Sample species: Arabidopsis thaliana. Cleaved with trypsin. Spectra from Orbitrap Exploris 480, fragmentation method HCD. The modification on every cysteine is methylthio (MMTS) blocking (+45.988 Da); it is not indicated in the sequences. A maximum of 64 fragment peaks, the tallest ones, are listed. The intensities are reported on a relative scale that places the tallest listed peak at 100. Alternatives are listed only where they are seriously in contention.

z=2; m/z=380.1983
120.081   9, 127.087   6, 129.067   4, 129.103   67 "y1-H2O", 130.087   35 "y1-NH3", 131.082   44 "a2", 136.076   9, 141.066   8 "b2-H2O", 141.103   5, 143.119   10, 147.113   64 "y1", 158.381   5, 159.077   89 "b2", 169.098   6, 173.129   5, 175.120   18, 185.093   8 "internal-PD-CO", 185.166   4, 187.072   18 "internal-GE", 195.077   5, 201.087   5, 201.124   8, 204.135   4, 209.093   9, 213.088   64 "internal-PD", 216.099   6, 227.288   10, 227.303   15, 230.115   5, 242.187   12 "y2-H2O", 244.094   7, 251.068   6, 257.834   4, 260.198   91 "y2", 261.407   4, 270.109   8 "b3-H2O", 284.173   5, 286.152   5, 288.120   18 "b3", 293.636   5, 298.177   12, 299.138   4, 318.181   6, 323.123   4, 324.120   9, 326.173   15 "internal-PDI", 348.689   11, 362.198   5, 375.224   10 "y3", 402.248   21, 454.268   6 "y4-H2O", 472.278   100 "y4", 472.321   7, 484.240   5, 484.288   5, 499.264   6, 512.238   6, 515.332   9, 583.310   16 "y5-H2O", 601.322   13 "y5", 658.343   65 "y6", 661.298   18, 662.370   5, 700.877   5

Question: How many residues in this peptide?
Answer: 7 residues.

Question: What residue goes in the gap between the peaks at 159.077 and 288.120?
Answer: Between the peaks lies a gap of 129.043, matching glutamate (E), for which the residue mass is 129.043.

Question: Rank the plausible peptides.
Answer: TGEPDIK (prob. 99%)

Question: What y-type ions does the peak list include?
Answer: y1, y2, y3, y4, y5 and y6.

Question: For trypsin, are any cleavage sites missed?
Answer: No, none.

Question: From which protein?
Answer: SNF1-related protein kinase regulatory subunit gamma-1-like (CBSCBS2, Q9CAR3), residues 249 to 255 (not unique: other genes encoding it, 2).